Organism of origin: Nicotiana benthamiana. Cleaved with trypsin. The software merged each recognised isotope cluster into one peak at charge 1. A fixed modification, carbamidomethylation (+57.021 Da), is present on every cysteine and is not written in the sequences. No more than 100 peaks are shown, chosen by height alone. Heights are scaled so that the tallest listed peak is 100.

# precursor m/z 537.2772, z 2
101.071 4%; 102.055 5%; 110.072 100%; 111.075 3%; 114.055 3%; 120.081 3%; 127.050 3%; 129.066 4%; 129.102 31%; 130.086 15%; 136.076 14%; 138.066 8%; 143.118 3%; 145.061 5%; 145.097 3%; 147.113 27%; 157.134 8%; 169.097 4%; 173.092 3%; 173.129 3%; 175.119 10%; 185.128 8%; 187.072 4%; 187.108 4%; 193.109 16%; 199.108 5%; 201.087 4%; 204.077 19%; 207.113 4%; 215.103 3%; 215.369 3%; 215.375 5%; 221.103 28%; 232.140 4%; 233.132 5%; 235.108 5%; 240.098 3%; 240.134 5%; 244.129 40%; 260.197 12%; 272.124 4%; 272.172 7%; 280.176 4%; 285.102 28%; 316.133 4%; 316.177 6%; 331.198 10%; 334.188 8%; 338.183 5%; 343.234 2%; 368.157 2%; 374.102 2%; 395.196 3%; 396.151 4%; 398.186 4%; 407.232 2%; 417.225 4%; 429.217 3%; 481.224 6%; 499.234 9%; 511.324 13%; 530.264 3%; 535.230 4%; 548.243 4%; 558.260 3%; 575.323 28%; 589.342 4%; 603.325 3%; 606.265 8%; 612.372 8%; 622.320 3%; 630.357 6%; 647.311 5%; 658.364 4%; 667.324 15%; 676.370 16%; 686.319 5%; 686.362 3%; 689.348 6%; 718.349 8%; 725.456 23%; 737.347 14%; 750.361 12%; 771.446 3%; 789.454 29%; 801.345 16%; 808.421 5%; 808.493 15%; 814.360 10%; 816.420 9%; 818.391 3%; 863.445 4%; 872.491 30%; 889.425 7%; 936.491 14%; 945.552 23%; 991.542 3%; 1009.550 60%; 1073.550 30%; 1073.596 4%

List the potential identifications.
HM[+15.9949]ITPAM[+15.9949]IK - very strong, 99%

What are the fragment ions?
110.07 Imm-H
111.08 Imm-H 13C
129.10 y1-18
130.09 y1-17
147.11 y1
221.10 b2-64
260.20 y2
285.10 b2
316.13 PAM[+15.9949] internal
334.19 b3-64
343.23 y3-64
398.19 b3
407.23 y3
429.22 PAM[+15.9949]I internal
481.22 b4-18
499.23 b4
511.32 y5-64
575.32 y5
603.33 b6-64
612.37 y6-64
658.36 y6-18
667.32 b6
676.37 y6
725.46 y7-64
750.36 b7-64
771.45 y7-18
789.45 y7
814.36 b7
863.45 b8-64
872.49 y8-64
936.49 y8
1073.55 prec